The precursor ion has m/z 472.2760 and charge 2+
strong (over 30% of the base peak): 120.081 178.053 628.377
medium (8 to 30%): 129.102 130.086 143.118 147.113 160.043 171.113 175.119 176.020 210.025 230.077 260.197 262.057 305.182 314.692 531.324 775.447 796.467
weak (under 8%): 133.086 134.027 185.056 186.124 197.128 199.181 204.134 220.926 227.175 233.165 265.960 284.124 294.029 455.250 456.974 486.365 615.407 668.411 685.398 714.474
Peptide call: DNVELILK (fairly confident, 90%)
Theoretical neutral mass: 942.5386 Da | Cleavages seen: 5 of 7 | Observed mass: 942.537 Da
Ions assigned: 129.10 -> y1-H2O, 130.09 -> y1-NH3, 147.11 -> y1, 230.08 -> b2, 260.20 -> y2, 486.37 -> y4, 615.41 -> y5, 714.47 -> y6

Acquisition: The biological material was derived from Homo sapiens. Single-cell label-free proteomics compared human oocytes at the germinal vesicle (immature) stage with metaphase II oocytes matured in vitro or in vivo, to describe protein changes during maturation and heterogeneity of in vitro matured oocytes. Several oocytes were often taken from the same donor. Sample conditions: material: oocyte (single cell); time: metaphase II; treatment: in vitro maturation. Protease used: trypsin. The spectra come from Q Exactive HF, and fragmentation was by HCD.